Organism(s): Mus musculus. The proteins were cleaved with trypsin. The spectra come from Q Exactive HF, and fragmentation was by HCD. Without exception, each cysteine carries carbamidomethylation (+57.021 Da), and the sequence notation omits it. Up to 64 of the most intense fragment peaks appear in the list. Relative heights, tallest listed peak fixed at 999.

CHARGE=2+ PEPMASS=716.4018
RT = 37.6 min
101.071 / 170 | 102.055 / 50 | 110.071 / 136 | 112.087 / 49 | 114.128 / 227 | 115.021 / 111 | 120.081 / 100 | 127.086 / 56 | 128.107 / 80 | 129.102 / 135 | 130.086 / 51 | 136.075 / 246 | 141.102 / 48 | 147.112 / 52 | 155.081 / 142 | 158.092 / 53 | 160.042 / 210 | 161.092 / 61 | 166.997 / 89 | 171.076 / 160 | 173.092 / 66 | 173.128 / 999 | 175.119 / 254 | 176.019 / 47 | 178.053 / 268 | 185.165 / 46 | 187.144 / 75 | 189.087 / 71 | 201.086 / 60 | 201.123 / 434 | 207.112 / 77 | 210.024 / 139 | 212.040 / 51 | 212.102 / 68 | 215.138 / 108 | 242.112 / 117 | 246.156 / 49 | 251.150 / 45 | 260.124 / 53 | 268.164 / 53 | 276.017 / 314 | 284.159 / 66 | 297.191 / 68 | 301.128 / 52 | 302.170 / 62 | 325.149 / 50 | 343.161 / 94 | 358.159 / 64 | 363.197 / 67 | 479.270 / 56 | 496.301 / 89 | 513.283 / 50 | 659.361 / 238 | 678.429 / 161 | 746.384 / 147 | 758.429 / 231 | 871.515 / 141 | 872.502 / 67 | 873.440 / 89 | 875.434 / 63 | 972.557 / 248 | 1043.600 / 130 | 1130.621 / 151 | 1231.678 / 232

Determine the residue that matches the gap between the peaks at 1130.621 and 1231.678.
Observed 101.057, residue mass 101.048, matched to threonine (T).

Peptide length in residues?
Number of residues: 13.

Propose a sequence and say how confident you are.
TVTSATIVYHLAR
Match probability: 0.99

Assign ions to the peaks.
y1 175.119
y2 246.156
y4 496.301
y5 659.361
y6 758.429
y7 871.515
y8 972.557
y9 1043.600
y10 1130.621
y11 1231.678
b2 201.123
b3 302.170
y1-17 158.092
y4-17 479.270
b3-18 284.159
a2 173.128
internal AT-18 155.081
internal TS-28 161.092
internal TS-18 171.076
internal AT 173.092
internal TI-28 187.144
internal TS 189.087
internal TI 215.138
internal TSA-18 242.112
internal HL 251.150
internal TSA 260.124
internal YH 301.128
internal IVYH 513.283
imm H 110.071
imm R-17 112.087
imm Y 136.075

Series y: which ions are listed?
y1, y2, y4, y5, y6, y7, y8, y9, y10 and y11.

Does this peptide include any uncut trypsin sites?
Count: 0.